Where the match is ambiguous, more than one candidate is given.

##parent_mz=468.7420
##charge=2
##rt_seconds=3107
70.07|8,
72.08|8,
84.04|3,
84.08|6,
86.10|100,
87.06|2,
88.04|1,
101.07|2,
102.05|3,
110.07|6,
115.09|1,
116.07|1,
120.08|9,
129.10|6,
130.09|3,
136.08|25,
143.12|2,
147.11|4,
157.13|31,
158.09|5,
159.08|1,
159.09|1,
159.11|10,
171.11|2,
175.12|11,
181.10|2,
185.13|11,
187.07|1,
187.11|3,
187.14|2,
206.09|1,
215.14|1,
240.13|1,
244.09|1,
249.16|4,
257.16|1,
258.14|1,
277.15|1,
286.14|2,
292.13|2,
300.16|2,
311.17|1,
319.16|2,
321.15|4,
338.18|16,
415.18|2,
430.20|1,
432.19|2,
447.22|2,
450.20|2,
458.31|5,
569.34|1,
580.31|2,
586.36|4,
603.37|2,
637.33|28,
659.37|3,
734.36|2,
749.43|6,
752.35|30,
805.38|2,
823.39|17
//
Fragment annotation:
175.12  y1
338.18  y2
580.31  y4
637.33  y5
752.35  y6
823.39  y7
185.13  b2
300.16  b3
158.09  y1-NH3
321.15  y2-NH3
450.20  y3-NH3
805.38  y7-H2O
157.13  a2
143.12  GI-CO internal
159.08  AD-CO internal
171.11  GI internal
187.07  AD internal
244.09  ADG internal
286.14  DGI internal
415.18  DGIE internal
84.04  Imm-E-H2O
86.10  Imm-L/I
88.04  Imm-D
102.05  Imm-E
136.08  Imm-Y
Peptide call: LADGIEYR [secure]
Monoisotopic mass: 935.4712 Da
Mass error: -1.9 ppm
Matched intensity: 72%
Bonds covered: 6 of 7
Species: Mytilus edulis

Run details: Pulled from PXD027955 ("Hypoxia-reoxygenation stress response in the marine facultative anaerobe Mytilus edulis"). The sample analysed here came from Mytilus edulis. Recorded for this sample: material: digestive gland mitochondria; extract: phosphoprotein enrichment; treatment: hypoxia-reoxygenation (10 min anoxia, 15 min reoxygenation). Protease: trypsin. MS used: Q Exactive.